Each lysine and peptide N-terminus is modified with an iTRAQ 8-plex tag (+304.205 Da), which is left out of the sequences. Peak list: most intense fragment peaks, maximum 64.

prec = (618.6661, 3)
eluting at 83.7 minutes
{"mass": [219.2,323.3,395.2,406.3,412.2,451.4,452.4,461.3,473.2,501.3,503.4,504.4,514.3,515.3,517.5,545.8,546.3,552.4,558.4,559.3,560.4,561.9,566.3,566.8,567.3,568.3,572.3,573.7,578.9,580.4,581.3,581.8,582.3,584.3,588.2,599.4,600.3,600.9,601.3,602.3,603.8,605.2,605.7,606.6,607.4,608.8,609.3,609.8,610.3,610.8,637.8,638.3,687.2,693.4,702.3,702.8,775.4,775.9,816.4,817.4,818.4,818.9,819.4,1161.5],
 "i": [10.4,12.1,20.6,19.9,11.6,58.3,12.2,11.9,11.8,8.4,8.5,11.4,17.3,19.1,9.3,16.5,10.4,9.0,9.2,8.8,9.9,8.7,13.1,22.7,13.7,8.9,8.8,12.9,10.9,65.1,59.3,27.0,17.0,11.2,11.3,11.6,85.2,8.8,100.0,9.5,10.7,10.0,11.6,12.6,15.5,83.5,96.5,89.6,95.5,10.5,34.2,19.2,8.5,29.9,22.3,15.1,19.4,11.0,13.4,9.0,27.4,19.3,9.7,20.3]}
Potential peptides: {"TPEVDDEALEK": "90%"}
Mods: only the fixed ones | Calculated mass: 1852.9879 Da | Precursor mass error: -6.2 ppm | Bonds covered: 6 of 10 | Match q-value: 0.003 | Protein's organism: Bos taurus | Observed mass: 1852.976 Da | Order not shown by the fragments: E3-E7
Peaks accounted for: 451.4 is y1+; 580.4 is y2+; 693.4 is y3+; 406.3 is b1+; 503.4 is b2+; 545.8 is b7++; 1161.5 is b8+; 637.8 is b9++; 702.3 is b10++; 572.3 is b8-H2O++; 452.4 is y1+ M+1

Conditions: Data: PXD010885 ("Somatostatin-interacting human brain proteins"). The specimen is from Homo sapiens. Sample conditions: material: brain frontal lobe extract; clinical group: non-dementia postmortem; extract: streptavidin affinity capture eluate with biotinylated somatostatin peptide baits; mixed baits: SST28, SST14, SST14Δ7–10 control. For digestion, trypsin was used. The peptide ions were fragmented by CID; the mass spectrometer was Orbitrap Fusion ETD. Expect fragment mass errors of up to 0.5 m/z.